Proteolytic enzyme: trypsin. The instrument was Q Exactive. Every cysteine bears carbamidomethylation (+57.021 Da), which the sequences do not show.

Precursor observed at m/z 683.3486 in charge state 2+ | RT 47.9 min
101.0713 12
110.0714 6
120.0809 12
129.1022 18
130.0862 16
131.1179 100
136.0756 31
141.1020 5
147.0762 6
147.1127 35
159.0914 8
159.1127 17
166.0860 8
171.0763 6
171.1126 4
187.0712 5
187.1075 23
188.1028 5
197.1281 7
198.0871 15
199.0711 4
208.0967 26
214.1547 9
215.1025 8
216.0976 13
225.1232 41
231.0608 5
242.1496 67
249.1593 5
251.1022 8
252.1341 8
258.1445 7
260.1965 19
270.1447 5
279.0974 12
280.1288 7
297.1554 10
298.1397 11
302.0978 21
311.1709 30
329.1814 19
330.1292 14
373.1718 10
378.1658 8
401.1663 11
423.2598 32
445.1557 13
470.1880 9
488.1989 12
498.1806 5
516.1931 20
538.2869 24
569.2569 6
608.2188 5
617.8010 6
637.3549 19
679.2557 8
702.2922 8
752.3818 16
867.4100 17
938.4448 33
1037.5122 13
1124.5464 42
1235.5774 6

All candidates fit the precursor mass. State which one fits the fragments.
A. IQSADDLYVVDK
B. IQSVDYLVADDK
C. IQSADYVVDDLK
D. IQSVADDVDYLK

IQSVADDVDYLK, labeled D. Looking at matched b and y ions, we get 5 for A, 6 for B, 6 for C and 12 for D.

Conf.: high
Interpreted peaks: 147.11: y1+ | 260.20: y2+ | 423.26: y3+ | 538.29: y4+ | 637.35: y5+ | 752.38: y6+ | 867.41: y7+ | 938.44: y8+ | 1037.51: y9+ | 1124.55: y10+ | 242.15: b2+ | 329.18: b3+ | 129.10: y1-H2O+ | 130.09: y1-NH3+ | 1235.58: y11-NH3+ | 617.80: y11-H2O++ | 225.12: b2-NH3+ | 311.17: b3-H2O+ | 214.15: a2+ | 159.11: internal SV-CO | 171.11: internal VA | 187.07: internal AD | 187.11: internal SV | 188.10: internal QS-CO | 198.09: internal QS-H2O | 215.10: internal DV | 216.10: internal QS | 231.06: internal DD | 251.10: internal DY-CO | 258.14: internal SVA | 279.10: internal DY | 302.10: internal ADD | 330.13: internal DDV | 373.17: internal SVAD | 378.17: internal VDY | 401.17: internal VADD | 445.16: internal DDVD | 101.07: immonium Q | 136.08: immonium Y